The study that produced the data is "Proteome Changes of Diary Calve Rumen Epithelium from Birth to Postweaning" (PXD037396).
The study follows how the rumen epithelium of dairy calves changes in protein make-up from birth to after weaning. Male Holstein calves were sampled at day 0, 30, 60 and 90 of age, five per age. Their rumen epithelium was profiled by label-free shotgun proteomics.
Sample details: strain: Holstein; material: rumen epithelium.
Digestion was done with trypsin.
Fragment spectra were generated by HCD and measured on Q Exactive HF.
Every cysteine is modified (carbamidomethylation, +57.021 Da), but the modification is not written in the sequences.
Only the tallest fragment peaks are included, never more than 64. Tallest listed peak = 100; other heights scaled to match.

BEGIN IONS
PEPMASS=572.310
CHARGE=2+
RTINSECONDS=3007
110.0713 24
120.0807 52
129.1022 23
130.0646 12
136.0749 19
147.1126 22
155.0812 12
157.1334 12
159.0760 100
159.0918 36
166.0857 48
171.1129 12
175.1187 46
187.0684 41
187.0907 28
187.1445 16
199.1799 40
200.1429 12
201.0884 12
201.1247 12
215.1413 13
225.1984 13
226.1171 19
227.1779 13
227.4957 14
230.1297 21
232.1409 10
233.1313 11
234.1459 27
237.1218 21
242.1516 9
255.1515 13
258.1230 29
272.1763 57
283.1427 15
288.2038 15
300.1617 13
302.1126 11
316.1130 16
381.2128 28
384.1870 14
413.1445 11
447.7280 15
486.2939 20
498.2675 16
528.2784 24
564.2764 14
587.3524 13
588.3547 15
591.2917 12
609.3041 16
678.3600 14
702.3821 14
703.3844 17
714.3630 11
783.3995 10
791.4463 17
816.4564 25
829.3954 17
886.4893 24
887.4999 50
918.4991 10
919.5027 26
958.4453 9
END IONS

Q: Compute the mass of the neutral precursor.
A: Neutral mass: 1142.605 Da; formula: (m/z − 1.00728) × 2.

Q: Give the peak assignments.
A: y1 (175.1187), y2 (288.2038), y5 (587.3524), y6 (702.3821), y8 (886.4893), b2 (258.1230), y9-NH3 2+ (528.2784), a2 (230.1297), W immonium (159.0918)

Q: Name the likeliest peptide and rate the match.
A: AWALDVAELR - 99%

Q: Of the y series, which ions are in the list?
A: y1, y2, y5, y6 and y8.

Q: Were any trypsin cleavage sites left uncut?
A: None.